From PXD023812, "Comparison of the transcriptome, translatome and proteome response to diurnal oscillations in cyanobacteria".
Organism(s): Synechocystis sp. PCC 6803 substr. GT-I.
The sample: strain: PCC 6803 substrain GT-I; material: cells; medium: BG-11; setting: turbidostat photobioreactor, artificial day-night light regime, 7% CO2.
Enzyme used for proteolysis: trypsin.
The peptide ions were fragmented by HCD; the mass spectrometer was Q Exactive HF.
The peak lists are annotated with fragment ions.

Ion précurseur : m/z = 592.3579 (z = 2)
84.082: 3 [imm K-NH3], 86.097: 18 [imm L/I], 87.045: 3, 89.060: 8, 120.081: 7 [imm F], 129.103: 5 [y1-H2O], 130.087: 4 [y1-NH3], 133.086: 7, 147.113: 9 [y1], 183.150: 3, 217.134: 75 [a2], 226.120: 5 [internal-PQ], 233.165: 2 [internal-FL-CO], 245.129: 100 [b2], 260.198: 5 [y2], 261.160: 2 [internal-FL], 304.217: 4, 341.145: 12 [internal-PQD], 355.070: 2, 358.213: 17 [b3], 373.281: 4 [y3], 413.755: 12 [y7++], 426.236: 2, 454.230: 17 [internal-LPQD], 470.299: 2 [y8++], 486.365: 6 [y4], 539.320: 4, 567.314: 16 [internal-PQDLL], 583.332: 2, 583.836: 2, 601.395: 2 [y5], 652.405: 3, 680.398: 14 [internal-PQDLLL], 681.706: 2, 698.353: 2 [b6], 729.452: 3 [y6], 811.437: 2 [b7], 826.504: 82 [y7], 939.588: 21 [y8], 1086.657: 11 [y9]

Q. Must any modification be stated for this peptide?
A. Modifications to report: none.

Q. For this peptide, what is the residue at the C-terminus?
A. Lysine (K).

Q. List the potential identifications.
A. PFLPQDLLLK (confidence 0.99)

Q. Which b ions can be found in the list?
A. b2, b3, b6 and b7.